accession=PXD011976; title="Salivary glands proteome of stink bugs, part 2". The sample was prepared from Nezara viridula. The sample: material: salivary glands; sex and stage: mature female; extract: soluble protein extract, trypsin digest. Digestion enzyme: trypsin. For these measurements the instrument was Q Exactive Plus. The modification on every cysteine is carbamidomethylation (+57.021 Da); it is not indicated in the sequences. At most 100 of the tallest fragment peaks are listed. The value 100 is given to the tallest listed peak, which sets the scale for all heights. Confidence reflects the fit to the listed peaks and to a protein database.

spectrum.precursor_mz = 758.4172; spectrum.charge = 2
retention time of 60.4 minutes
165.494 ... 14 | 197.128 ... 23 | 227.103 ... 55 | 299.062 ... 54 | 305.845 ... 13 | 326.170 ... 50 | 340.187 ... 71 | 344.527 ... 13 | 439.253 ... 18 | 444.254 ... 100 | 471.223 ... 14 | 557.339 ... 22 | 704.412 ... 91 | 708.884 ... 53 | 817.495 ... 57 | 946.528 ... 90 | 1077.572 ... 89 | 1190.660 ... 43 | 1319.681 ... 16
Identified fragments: y4+ at 444.254 | y6+ at 704.412 | y8+ at 946.528 | y9+ at 1077.572 | internal PEL at 340.187 | y7+ at 817.495 | internal PE at 227.103 | y12++ at 708.884 | b3+ at 326.170 | y10+ at 1190.660 | b2+ at 197.128 | y5+ at 557.339 | b4+ at 439.253 | y11+ at 1319.681 | internal PELM at 471.223
Candidate: VPELMEIFLPATR (very strong, 99%)
Elemental formula: C70H114N16O19S
Calculated monoisotopic mass: 1514.8167 Da
Error: +2.1 ppm
Bond coverage: 9 of 12
Protein: GAE domain-containing protein (NEZAVI_LOCUS12051, A0A9P0HK01)
Protein's organism: Nezara viridula
Precursor neutral mass: 1514.820 Da